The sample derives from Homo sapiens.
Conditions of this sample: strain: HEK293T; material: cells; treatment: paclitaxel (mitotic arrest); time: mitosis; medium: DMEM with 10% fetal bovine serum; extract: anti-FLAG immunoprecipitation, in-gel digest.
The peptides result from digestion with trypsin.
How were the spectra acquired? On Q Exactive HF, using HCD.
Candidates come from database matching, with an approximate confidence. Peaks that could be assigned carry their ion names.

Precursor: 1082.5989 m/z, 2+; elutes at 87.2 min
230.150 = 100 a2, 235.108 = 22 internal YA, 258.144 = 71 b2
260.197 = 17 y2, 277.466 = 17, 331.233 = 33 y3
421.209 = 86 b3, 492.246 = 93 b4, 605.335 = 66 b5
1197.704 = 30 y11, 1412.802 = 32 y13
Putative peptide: [Carbamidomethyl]-SLYALFSQFGHVVDIVALK, probability 40%